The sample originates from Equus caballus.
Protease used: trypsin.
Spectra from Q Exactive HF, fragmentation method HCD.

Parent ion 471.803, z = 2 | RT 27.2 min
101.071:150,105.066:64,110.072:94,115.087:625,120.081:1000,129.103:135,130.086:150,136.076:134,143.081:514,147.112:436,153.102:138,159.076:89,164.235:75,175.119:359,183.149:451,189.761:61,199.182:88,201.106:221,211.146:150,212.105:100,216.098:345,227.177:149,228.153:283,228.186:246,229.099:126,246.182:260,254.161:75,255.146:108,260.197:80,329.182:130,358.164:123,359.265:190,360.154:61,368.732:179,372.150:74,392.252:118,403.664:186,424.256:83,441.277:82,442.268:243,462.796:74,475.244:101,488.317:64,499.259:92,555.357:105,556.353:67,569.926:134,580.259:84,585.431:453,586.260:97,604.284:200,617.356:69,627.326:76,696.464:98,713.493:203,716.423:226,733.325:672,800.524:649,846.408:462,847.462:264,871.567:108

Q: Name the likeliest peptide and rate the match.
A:
  AASQILIVK - 99%

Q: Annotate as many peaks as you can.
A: {"y1": 147.11, "y2": 246.18, "y3": 359.27, "y5": 585.43, "y6": 713.49, "y7": 800.52, "y8": 871.57, "b2": 143.08, "y1-H2O": 129.10, "y1-NH3": 130.09, "y6-NH3": 696.46, "y7-NH3^2": 392.25, "b3-H2O": 212.11, "a2": 115.09, "precursor-H2O^2": 462.80, "int(SQI)": 329.18, "int(SQIL)": 442.27, "immonium Q": 101.07}